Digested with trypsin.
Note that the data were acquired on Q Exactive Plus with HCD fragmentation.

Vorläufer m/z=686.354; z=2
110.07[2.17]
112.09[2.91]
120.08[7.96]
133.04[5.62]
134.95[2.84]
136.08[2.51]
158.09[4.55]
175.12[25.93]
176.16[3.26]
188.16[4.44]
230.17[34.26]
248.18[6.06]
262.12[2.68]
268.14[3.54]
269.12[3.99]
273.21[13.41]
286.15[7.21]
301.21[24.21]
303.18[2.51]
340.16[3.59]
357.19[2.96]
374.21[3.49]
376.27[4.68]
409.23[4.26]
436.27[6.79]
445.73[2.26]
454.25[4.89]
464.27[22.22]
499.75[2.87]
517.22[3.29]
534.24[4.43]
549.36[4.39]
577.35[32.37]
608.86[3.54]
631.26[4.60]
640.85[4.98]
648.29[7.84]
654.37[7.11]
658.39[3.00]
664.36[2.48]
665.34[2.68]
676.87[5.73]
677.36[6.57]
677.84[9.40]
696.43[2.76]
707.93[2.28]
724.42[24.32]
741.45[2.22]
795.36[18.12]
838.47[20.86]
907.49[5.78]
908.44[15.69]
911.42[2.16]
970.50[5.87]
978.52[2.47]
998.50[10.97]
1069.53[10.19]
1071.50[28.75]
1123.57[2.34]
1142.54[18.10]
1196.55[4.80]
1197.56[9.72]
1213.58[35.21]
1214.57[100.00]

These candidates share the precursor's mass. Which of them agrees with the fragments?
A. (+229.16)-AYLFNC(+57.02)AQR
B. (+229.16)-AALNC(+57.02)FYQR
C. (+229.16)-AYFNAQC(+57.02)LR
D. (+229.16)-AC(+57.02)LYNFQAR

(+229.16)-AYLFNC(+57.02)AQR, labeled A.

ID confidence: secure, 99%
Peak annotations: 230.17 (whole tag), 577.35 (b3), 1071.50 (y8), 175.12 (y1), 724.42 (b4), 301.21 (b1), 464.27 (b2), 838.47 (b5), 795.36 (y6), 908.44 (y7), 273.21 (a1), 998.50 (b6), 1069.53 (b7), 677.84 (prec-NH3++), 120.08 (imm F), 648.29 (y5), 286.15 (y2-NH3), 436.27 (a2), 970.50 (a6), 133.04 (imm C(cam)), 631.26 (y5-NH3), 158.09 (y1-NH3), 534.24 (y4), 549.36 (a3), 374.21 (y3), 517.22 (y4-NH3), 357.19 (y3-NH3), 112.09 (imm R-NH3), 696.43 (a4), 262.12 (internal FN), 136.08 (imm Y), 303.18 (y2)